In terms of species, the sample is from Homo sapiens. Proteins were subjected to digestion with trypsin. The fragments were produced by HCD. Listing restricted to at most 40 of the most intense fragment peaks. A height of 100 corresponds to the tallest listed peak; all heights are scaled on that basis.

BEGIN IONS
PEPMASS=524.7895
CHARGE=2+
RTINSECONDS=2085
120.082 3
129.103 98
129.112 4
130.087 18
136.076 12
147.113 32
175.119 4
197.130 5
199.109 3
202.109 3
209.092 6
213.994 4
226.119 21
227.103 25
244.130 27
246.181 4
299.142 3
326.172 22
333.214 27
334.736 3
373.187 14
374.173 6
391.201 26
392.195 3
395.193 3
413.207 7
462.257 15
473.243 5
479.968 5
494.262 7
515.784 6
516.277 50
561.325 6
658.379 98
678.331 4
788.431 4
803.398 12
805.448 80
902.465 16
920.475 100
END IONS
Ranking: {"KDFPVESVK": 0.99}
Elemental formula: C48H77N11O15
Precursor mass error: +4.2 ppm
Cleavages seen: 8 of 8
Source protein: Pinin (PNN, Q9H307)
Organism: Homo sapiens
Annotation: 147.113 is y1, 246.181 is y2, 333.214 is y3, 462.257 is y4, 561.325 is y5, 658.379 is y6, 805.448 is y7, 920.475 is y8, 244.130 is b2, 391.201 is b3, 803.398 is b7, 902.465 is b8, 129.103 is y1-18, 130.087 is y1-17, 226.119 is b2-18, 227.103 is b2-17, 373.187 is b3-18, 374.173 is b3-17, 515.784 is prec-18^2+, 516.277 is prec-17^2+, 197.130 is internal-PV, 326.172 is internal-PVE, 413.207 is internal-PVES, 473.243 is internal-FPVE, 120.082 is immonium F